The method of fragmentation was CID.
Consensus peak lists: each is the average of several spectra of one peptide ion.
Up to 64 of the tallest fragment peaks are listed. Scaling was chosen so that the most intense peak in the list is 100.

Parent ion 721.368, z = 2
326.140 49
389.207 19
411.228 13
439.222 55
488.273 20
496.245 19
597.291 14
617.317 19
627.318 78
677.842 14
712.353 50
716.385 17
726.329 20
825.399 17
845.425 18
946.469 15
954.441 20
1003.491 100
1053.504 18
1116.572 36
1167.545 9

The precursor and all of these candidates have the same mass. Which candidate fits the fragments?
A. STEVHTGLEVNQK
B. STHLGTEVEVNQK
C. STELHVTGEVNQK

Choice B, STHLGTEVEVNQK. b and y ion matches: 10 for A, 19 for B and 9 for C.

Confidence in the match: secure
Interpreted peaks:
389.207,y3 +NQK
488.273,y4 +V
617.317,y5 +E
716.385,y6 +V
845.425,y7 +E
946.469,y8 +T
1003.491,y9 +G
1116.572,y10 +L
627.318,y11++ +H
677.842,y12++ +T
326.140,b3 +STH
439.222,b4 +L
496.245,b5 +G
597.291,b6 +T
726.329,b7 +E
825.399,b8 +V
954.441,b9 +E
1053.504,b10 +V
1167.545,b11 +N
411.228,a4
712.353,precursor-H2O++